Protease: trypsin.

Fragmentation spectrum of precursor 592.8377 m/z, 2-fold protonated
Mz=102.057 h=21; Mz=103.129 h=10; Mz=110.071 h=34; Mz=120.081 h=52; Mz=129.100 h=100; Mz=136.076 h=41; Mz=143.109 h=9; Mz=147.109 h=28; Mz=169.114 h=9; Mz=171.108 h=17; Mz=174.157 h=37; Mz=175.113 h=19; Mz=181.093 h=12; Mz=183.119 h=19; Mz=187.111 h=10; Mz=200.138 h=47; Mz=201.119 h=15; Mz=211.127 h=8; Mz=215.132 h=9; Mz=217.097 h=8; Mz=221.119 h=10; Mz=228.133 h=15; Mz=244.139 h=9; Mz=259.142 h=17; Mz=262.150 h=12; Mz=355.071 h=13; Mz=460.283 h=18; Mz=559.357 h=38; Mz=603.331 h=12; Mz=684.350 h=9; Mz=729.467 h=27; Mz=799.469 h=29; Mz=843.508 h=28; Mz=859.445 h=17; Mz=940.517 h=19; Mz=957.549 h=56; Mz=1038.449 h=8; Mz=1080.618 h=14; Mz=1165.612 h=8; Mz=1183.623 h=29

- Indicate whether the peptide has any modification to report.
  The answer is no.

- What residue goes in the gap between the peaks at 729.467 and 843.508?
  Between the peaks lies a gap of 114.041, matching asparagine (N), for which the residue mass is 114.043.

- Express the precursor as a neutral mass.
  The value is 1183.661 Da, the product of (m/z − 1.00728) and 2.

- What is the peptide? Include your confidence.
  NLNNGIVATIR, 90%

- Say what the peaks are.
  460.283: y4; 559.357: y5; 729.467: y7; 843.508: y8; 957.549: y9; 228.133: b2; 940.517: y9-NH3; 200.138: a2

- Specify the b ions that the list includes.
  b2.